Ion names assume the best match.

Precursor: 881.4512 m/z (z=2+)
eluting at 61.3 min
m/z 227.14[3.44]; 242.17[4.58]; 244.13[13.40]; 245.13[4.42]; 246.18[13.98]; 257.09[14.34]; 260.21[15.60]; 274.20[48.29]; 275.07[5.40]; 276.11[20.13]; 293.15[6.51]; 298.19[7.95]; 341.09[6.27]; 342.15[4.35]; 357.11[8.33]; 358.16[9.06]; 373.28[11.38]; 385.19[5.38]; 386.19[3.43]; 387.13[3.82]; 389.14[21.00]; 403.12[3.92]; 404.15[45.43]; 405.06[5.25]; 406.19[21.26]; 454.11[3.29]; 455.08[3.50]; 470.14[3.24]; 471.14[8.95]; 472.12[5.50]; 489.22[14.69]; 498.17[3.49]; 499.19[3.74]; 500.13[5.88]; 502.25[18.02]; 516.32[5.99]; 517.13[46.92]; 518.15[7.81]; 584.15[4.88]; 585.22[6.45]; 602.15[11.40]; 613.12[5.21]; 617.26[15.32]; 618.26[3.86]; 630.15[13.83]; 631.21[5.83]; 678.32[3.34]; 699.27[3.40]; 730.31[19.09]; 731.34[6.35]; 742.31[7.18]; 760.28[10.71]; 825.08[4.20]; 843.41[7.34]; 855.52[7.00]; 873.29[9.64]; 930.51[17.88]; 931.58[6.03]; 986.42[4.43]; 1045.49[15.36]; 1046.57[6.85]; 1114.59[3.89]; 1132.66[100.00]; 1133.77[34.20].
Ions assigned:
1132.66,y(10)
274.20,b(2)
517.13,b(4)
1133.77,y(10) 13C
389.14,b(3)
730.31,y(6)
502.25,y(4)
930.51,y(8)
260.21,y(2)
1045.49,y(9)
617.26,y(5)
489.22,a(4)
257.09,b(2)-NH3
246.18,a(2)
630.15,b(5)
602.15,a(5)
373.28,y(3)
518.15,b(4) 13C
843.41,y(7)
1046.57,y(9) 13C
731.34,y(6) 13C
931.58,y(8) 13C
500.13,b(4)-NH3
631.21,b(5) 13C
613.12,b(5)-NH3
242.17,y(2)-H2O
1114.59,y(10)-H2O
618.26,y(5) 13C
499.19,b(4)-H2O
699.27,b(6)-H2O
Rank 1: IC[Carbamidomethyl]DQISDSILDEILK, confident, 99%
Modified residues: carbamidomethylation on C2
Precursor mass error: +0.7 ppm
Matched intensity: 65%
Bonds covered: 12 of 14
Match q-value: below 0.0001
Source protein: S-adenosylmethionine synthase (metK, P54419)
Location: 21-35
Measured neutral mass: 1760.888 Da
Order not fixed by the main ion series: I1-C2, L14-K15

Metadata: The sample was taken from Bacillus subtilis subsp. subtilis NCIB 3610 = ATCC 6051 = DSM 10. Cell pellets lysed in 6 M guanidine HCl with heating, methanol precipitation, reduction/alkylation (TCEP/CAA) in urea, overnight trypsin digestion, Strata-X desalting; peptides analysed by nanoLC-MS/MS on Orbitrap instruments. The proteins underwent trypsin digestion. MS/MS fragmentation: HCD. Expect fragment mass errors of up to 0.5 m/z.